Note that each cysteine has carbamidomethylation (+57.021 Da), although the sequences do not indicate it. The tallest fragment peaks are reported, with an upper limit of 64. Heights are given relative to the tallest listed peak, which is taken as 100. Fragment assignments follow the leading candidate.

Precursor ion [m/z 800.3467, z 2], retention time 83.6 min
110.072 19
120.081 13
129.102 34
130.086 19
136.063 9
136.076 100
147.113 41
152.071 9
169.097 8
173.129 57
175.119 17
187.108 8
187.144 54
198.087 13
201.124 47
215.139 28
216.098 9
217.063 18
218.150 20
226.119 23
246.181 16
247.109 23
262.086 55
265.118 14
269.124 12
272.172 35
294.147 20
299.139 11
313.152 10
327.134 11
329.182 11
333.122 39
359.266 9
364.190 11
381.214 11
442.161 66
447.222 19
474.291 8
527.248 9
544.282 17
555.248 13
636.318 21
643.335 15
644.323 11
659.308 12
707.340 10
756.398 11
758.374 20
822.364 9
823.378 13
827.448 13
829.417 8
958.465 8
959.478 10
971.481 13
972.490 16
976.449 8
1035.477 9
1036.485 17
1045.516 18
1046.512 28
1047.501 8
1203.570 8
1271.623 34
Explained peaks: y1 +K (147.113) | y2 +A (218.150) | y3 +Y (381.214) | y4 +Y (544.282) | y5 +D (659.308) | y6 +V (758.374) | y7 +A (829.417) | y8 +M(ox) (976.449) | b2 +M(ox)N (262.086) | b3 +A (333.122) | y1-18 (129.102) | y1-17 (130.086) | y2-17 (201.124) | y3-17 (364.190) | y4-17 (527.248) | y10-64 (1203.570) | b2-64 (198.087) | b3-64 (269.124) | internal DYY (442.161) | imm. Y (136.076)
Sequence: M(ox)NAYQM(ox)AVDYYAK (near certain, 99%)
Mods: oxidation on M1 and oxidation on M6
Calculated mass: 1598.6745 Da
Mass error: +2.7 ppm
Matched intensity: 43%
Bond coverage: 10 of 12
Protein: Peptidase_M13_N domain-containing protein (nep-17, O45569)
Position in protein: 866-878
Species: Caenorhabditis elegans
Precursor neutral mass: 1598.679 Da

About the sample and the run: Species listed for the study: Caenorhabditis elegans and Homo sapiens. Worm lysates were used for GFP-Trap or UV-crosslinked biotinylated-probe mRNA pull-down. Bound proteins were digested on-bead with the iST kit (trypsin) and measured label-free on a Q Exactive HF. The peptides come from proteins digested with trypsin. Run on Q Exactive HF, fragmented with HCD.